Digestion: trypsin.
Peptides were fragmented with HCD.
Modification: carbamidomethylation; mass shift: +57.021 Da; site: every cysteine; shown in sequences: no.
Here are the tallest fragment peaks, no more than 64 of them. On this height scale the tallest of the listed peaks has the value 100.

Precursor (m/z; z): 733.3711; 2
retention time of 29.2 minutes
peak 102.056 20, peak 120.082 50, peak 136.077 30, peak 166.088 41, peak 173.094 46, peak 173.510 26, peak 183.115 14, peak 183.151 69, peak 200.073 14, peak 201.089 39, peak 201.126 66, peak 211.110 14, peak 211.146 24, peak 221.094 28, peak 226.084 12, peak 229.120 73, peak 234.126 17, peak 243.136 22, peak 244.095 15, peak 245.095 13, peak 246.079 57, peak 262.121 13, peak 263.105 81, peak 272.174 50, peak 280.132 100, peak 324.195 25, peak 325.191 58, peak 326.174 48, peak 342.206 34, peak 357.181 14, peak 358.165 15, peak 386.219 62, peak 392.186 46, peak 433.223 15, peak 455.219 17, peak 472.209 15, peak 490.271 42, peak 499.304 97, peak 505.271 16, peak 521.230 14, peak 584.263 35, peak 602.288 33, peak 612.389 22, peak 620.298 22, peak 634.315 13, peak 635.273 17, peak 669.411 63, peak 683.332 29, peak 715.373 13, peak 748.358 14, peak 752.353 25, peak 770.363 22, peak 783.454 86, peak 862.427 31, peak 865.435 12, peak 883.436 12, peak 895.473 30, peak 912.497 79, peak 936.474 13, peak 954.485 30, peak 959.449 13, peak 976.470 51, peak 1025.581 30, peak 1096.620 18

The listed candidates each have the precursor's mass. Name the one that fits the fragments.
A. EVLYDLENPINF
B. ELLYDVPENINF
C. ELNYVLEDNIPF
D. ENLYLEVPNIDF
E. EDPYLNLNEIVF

A = EVLYDLENPINF. Count of matched b and y ions: 9 for A, 4 for B, 5 for C, 3 for D and 2 for E.

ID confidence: 0.99
Fragment matches: 102.056 a1, 120.082 F immonium, 136.077 Y immonium, 166.088 y1, 201.126 a2, 211.110 b2-H2O, 229.120 b2, 262.121 y2-H2O, 263.105 y2-NH3, 280.132 y2, 324.195 b3-H2O, 325.191 NPI internal, 342.206 b3, 357.181 LEN internal, 358.165 DLE internal, 392.186 LYD internal, 472.209 DLEN internal, 490.271 y4, 505.271 b4, 521.230 YDLE internal, 602.288 b5-H2O, 620.298 b5, 715.373 b6-H2O, 862.427 b7, 959.449 b8-NH3, 976.470 b8